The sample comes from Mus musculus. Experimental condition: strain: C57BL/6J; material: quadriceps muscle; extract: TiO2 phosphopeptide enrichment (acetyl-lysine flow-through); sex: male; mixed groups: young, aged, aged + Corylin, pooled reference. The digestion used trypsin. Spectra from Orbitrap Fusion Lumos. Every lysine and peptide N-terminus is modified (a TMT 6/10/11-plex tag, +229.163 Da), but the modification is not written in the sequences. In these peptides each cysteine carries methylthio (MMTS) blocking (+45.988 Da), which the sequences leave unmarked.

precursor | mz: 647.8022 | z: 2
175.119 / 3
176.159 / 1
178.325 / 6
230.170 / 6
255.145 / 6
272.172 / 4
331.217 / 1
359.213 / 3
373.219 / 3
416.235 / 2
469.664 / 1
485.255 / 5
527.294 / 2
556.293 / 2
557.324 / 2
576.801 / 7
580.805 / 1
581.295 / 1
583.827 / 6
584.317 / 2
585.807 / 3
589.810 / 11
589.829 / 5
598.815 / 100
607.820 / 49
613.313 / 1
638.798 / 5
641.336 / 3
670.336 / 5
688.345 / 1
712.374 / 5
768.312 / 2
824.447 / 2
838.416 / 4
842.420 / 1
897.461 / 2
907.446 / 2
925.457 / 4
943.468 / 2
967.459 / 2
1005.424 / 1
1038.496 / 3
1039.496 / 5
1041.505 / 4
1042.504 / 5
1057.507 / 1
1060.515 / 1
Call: EGS(+79.97)AGGPGTPR, probability 0.99
PTMs: phosphorylation on S3
Formula: C47[13C]4H85N15[15N]O21P
Matched intensity: 58%
Observed mass: 1293.590 Da
Residues the ladder does not order: P7-G8
Labelled peaks: 175.119 = y1, 272.172 = y2, 373.219 = y3, 527.294 = y5, 584.317 = y6, 641.336 = y7, 712.374 = y8, 359.213 = b1, 416.235 = b2, 768.312 = b6, 255.145 = y2-NH3, 838.416 = y10-H3PO4, 485.255 = b3-H3PO4, 556.293 = b4-H3PO4, 613.313 = b5-H3PO4, 670.336 = b6-H3PO4, 925.457 = b9-H3PO4, 1005.424 = b9-H2O, 331.217 = a1, 598.815 = precursor-H3PO4++, 638.798 = precursor-H2O++, 230.170 = tag ion